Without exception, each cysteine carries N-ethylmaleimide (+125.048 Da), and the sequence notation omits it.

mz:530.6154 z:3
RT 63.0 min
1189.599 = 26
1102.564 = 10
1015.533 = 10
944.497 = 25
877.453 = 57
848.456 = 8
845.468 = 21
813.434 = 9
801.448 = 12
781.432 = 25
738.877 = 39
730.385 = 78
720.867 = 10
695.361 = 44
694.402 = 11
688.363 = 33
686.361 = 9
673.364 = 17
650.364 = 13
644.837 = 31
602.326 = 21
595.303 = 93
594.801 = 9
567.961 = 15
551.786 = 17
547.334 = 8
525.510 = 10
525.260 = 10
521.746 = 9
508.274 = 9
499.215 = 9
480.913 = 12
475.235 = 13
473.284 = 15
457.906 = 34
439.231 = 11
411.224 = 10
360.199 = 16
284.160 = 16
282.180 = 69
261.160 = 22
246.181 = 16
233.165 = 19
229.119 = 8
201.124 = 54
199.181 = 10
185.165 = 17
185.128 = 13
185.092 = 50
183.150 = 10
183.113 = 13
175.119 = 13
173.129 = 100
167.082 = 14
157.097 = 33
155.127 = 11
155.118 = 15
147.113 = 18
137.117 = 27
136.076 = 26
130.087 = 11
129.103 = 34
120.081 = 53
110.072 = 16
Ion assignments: y1 (185.128), y2 (282.180), y3 (411.224), y4 (547.334), y5 (694.402), y6 (781.432), y7 (944.497), y8 (1015.533), y8++ (508.274), y9 (1102.564), y9++ (551.786), y10 (1189.599), y10++ (595.303), y11++ (644.837), y12++ (695.361), y13++ (738.877), b2 (201.124), y12-H2O++ (686.361), b2-H2O (183.113), b3-H2O (284.160), a2 (173.129), imm. F (120.081), imm. Y (136.076)
Possible sequences:
1. LSTVSSAYSFK(+8.01)EPR(+10.01)	99%
Mods: a heavy SILAC label on K11 and a heavy SILAC label on R14
Error: +1.7 ppm
Share of listed intensity explained: 48%
Bond coverage: 13 of 13
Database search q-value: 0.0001
From protein: Drebrin-like protein (Abp1, Q9VU84)
Neutral mass: 1588.824 Da

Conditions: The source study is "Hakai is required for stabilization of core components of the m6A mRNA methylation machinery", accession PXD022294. Origin (species): Drosophila melanogaster. The sample: strain: S2R+; material: cells; silac mix: Hakai knockdown (heavy) vs lacZ control knockdown (light), forward. The proteins were cleaved with trypsin. Mass spectrometer: Q Exactive Plus. Fragmentation method: HCD.